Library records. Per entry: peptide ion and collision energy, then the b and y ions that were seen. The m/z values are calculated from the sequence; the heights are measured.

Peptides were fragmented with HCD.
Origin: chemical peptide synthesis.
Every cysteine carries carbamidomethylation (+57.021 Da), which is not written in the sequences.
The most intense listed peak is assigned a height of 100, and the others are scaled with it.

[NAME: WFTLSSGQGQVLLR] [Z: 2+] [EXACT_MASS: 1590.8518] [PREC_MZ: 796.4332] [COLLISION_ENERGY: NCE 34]
175.119,29 (y1)
288.203,10 (y2)
334.155,29 (b2)
401.287,12 (y3)
435.203,26 (b3)
500.355,11 (y4)
548.287,1 (b4)
628.414,5 (y5)
685.436,24 (y6)
813.494,11 (y7)
870.516,41 (y8)
957.548,54 (y9)
1044.580,100 (y10)
1157.664,39 (y11)
1258.711,77 (y12)
1405.780,12 (y13)

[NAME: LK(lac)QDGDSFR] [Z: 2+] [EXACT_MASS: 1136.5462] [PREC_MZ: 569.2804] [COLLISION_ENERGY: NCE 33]
175.119,17 (y1)
314.207,27 (b2)
322.187,2 (y2)
409.219,26 (y3)
442.266,2 (b3)
482.225,1 (b8^2+)
512.738,16 (y8^2+)
524.246,2 (y4)
581.268,34 (y5)
696.295,45 (y6)
824.353,100 (y7)
1024.469,17 (y8)

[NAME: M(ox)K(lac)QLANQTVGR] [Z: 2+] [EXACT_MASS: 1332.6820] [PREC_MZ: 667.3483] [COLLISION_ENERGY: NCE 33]
175.119,21 (y1)
232.140,23 (y2)
331.209,10 (y3)
348.159,48 (b2)
373.201,6 (y7^2+)
432.257,17 (y4)
476.217,40 (b3)
560.315,13 (y5)
589.301,6 (b4)
674.358,49 (y6)
745.395,81 (y7)
858.479,89 (y8)
986.538,100 (y9)
1186.654,10 (y10)

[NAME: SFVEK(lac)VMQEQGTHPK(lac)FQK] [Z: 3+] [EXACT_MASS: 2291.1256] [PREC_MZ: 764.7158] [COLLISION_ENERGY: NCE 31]
147.113,54 (y1)
235.108,100 (b2)
275.171,7 (y2)
332.171,5 (b5^2+)
334.176,15 (b3)
422.240,13 (y3)
463.219,19 (b4)
479.261,2 (y7^2+)
507.772,2 (y8^2+)
571.801,6 (y9^2+)
622.356,6 (y4)
636.323,7 (y10^2+)
663.335,12 (b5)
700.352,14 (y11^2+)
719.409,61 (y5)
762.403,1 (b6)
765.872,62 (y12^2+)
815.406,27 (y13^2+)
856.468,10 (y6)
915.464,7 (y14^2+)
957.515,18 (y7)
979.986,11 (y15^2+)
1014.537,16 (y8)
1021.502,3 (b8)
1029.520,5 (y16^2+)
1073.517,2 (b17^2+)
1142.595,14 (y9)
1271.638,9 (y10)
1335.625,5 (b11)
1399.696,1 (y11)
1530.737,4 (y12)
1629.805,1 (y13)

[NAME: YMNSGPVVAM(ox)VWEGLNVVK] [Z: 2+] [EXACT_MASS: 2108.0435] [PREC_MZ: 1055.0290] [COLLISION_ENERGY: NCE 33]
147.113,65 (y1)
246.181,42 (y2)
295.111,42 (b2)
409.154,25 (b3)
459.293,59 (y4)
496.186,22 (b4)
629.398,53 (y6)
758.441,50 (y7)
944.520,63 (y8)
1043.588,42 (y9)
1190.624,29 (y10)
1261.661,100 (y11)
1360.729,29 (y12)

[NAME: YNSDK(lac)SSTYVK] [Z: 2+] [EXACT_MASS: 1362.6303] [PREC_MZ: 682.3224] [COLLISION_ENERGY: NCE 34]
147.113,36 (y1)
246.181,23 (y2)
278.114,54 (b2)
365.146,7 (b3)
409.245,25 (y3)
442.740,4 (y7^2+)
480.173,4 (b4)
510.292,18 (y4)
543.769,3 (y9^2+)
597.324,29 (y5)
680.289,2 (b5)
684.356,77 (y6)
884.472,50 (y7)
999.499,31 (y8)
1086.531,100 (y9)
1200.574,23 (y10)